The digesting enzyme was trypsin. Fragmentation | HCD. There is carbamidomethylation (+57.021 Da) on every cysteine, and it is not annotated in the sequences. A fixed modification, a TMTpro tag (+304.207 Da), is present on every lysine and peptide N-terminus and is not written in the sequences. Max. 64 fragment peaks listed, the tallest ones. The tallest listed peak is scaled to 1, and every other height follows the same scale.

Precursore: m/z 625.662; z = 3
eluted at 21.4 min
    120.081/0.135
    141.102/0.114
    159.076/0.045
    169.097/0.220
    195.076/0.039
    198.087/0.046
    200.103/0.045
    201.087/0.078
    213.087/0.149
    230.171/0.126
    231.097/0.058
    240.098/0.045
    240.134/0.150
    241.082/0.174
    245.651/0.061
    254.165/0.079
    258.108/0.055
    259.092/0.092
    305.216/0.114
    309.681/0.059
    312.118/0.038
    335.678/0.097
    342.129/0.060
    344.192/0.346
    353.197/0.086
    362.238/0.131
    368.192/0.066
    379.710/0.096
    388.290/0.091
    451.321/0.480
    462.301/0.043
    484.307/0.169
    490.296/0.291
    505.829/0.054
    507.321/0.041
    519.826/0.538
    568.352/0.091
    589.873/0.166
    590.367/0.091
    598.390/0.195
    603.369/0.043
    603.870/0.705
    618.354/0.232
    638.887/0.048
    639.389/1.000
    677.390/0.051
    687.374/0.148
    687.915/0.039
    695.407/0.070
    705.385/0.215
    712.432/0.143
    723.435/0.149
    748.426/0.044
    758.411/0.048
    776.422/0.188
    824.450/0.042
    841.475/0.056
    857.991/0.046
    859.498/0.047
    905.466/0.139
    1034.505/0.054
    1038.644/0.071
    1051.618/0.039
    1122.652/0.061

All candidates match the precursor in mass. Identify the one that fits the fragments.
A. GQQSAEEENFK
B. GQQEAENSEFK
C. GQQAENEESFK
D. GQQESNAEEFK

Option A.

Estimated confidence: 0.99
Fragment ions: imm F 120.081 | intact tag 305.216 | b_1 362.238 | y_1 451.321 | a_2 462.301 | b_2 490.296 | y_2 598.390 | b_3 618.354 | a_4 677.390 | b_4-H2O 687.374 | y_3-NH3 695.407 | b_4 705.385 | y_3 712.432 | a_5 748.426 | b_5-H2O 758.411 | b_5 776.422 | y_4-NH3 824.450 | y_4 841.475 | b_6 905.466 | b_7 1034.505